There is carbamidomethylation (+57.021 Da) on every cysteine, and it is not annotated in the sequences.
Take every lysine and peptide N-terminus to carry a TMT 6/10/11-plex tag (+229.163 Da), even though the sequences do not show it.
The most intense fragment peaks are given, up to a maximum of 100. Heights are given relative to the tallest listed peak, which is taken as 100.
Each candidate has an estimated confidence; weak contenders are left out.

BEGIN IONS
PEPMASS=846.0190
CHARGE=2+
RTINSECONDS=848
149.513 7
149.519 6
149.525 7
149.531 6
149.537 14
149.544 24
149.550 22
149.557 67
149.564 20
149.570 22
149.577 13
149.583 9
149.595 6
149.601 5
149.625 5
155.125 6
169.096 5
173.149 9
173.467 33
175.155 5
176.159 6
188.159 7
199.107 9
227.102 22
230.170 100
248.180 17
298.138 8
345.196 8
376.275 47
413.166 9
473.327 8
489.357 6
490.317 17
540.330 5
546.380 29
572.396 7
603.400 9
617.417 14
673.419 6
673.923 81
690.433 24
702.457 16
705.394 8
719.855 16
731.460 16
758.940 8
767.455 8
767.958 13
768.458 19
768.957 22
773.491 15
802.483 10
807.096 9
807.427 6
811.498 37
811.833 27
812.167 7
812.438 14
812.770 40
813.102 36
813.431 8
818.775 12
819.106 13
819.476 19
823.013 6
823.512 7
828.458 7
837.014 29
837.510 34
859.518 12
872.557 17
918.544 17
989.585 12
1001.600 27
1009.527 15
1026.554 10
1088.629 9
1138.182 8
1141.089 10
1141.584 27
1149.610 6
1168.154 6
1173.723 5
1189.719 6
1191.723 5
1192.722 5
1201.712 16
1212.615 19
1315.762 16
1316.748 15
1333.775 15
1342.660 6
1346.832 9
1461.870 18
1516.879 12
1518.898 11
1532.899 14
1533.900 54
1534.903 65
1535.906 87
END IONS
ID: DKAVESLNK
Reliability: 99%
Runners-up: none close
Molecular formula: C66[13C]12H134N15[15N]3O22; Monoisotopic mass: 1690.0234 Da; Share of listed intensity explained: 30%; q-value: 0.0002; Source protein: Phosphatase PP2A regulatory subunit A/Splicing factor 3B subunit 1-like HEAT repeat domain-containing protein (CTHT_0026380, G0S6I9); Precursor neutral mass: 1690.023 Da
Identified fragments: tag ion = 230.170, b1 = 345.196, y1 = 376.275, y2 = 490.317, y3 = 603.400, y8++ = 673.923, y4 = 690.433, b2 = 702.457, b3 = 773.491, y5 = 819.476, precursor-H2O++ = 837.014, precursor-NH3++ = 837.510, b4 = 872.557, y6 = 918.544, y7 = 989.585, b5 = 1001.600, b6 = 1088.629, a7 = 1173.723, b7 = 1201.712, b8 = 1315.762, y8 = 1346.832

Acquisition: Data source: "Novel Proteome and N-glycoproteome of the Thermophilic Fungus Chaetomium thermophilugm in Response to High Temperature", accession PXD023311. Material from Thermochaetoides thermophila was analysed. The sample: strain: CGMCC 3.17990; material: mycelium; medium: CCM medium; time: 3 days growth; temperature: 30, 50 and 55 °C mixed in one TMT set; fraction: 3. Proteins were subjected to digestion with trypsin. Fragmentation by HCD; spectra measured on Q Exactive Plus.